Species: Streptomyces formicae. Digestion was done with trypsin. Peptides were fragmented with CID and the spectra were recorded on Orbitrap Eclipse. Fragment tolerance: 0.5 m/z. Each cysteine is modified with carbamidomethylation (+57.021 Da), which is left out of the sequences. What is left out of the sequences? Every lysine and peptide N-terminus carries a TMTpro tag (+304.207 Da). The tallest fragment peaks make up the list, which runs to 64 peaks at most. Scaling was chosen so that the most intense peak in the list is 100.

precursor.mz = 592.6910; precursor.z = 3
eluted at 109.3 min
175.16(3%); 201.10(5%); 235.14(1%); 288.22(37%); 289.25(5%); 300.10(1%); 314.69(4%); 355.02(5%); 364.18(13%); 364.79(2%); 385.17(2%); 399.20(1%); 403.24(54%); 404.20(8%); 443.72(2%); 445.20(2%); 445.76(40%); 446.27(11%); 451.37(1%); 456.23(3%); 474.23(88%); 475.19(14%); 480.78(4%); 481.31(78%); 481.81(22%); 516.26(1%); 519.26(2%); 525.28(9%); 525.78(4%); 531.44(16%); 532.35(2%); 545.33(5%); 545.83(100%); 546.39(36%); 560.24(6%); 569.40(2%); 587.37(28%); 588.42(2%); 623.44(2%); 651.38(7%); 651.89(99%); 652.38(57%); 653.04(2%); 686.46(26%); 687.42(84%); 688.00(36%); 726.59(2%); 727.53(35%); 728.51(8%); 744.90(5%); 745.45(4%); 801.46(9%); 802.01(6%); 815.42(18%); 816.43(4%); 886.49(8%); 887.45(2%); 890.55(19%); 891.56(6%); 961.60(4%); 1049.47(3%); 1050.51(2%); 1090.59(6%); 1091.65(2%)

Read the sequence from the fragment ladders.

Since the precursor at m/z 592.6910 has charge 3+, its neutral mass is 1775.051 Da.

y ions read from the C-terminal end; the starting point is water plus a proton (19.018):
y1 175.16: +156.14 = R
y2 288.22: +113.06 = L/I
y3 403.24: +115.02 = D
y4 474.23: +70.99 = A
y5 587.37: +113.14 = L/I
y6 686.46: +99.09 = V
y7 815.42: +128.96 = E
y8 886.49: +71.07 = A
y9 1049.47: +162.98 = Y
End of the y ladder to MH+: 726.59 = a gap (residues unknown)

b series, read from the N-terminus, starting from a proton (1.007):
b2 531.44: +530.43 = tentatively E + P, or L/I + L/I, after taking off the terminal +304.21, order unknown
b4 727.53: +196.09 = tentatively P + V, order unknown
b5 890.55: +163.02 = Y
b6 961.60: +71.05 = A
b7 1090.59: +128.99 = E

That gives [530.43 Da][196.09 Da]YAEVLADLR; these steps do not settle the rest. L = Leu or Ile.

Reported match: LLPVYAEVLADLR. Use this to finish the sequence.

[TMTpro]-LL weighs 530.375, for the gap of 530.43.
PV weighs 196.121, for the gap of 196.09.
Peptide mass: 1775.052 Da (calculated).

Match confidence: firm
Marked peaks: 175.16: y1, 288.22: y2, 403.24: y3, 404.20: y3 13C, 445.76: b5++, 456.23: y4-H2O, 474.23: y4, 475.19: y4 13C, 481.31: b6++, 525.28: y9++, 531.44: b2, 532.35: b2 13C, 545.83: b7++, 587.37: y5, 588.42: y5 13C, 651.89: b9++, 686.46: y6, 687.42: b10++, 727.53: b4, 728.51: b4 13C, 744.90: b11++, 801.46: b12++, 815.42: y7, 816.43: y7 13C, 886.49: y8, 887.45: y8 13C, 890.55: b5, 891.56: b5 13C, 961.60: b6, 1049.47: y9, 1050.51: y9 13C, 1090.59: b7, 1091.65: b7 13C